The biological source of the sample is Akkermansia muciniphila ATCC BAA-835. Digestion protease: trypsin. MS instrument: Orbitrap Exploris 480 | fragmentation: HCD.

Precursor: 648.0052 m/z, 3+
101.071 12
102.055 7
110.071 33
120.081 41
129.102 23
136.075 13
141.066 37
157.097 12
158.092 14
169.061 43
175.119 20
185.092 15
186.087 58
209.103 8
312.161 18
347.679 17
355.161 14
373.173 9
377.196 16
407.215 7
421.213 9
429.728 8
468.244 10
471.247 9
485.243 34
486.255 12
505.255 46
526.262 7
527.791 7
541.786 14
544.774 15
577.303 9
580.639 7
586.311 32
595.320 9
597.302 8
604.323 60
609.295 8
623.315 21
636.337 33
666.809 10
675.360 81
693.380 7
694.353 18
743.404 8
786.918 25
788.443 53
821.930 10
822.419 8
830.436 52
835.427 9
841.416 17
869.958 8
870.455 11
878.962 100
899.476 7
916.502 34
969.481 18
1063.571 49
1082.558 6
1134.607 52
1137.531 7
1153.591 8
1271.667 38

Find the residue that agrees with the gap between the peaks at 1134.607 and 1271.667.
Observed 137.060, residue mass 137.059, matched to histidine (H).

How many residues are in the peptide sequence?
Its length is 18 residues.

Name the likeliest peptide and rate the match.
1. ANPSSTIHAFQLAVQMAR: 0.99

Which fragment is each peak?
878.96 (y(16)++); 675.36 (y(6)); 604.32 (y(5)); 186.09 (b(2)); 788.44 (y(7)); 830.44 (y(15)++); 1134.61 (y(10)); 1063.57 (y(9)); 505.26 (y(4)); 169.06 (b(2)-NH3); 120.08 (imm. F); 1271.67 (y(11)); 916.50 (y(8)); 110.07 (imm. H); 636.34 (y(11)++); 586.31 (y(16)+++); 786.92 (y(14)++); 623.32 (internal PSSTIH); 175.12 (y(1)); 377.20 (y(3)); 185.09 (internal PS); 158.09 (a(2)); 157.10 (internal PS-CO); 486.26 (internal PSSTI); 101.07 (imm. Q); 870.46 (y(16)-NH3++); 373.17 (internal PSST); 869.96 (y(16)-H2O++); 209.10 (internal HA); 743.40 (y(13)++); 899.48 (y(8)-NH3); 1137.53 (b(11)-NH3)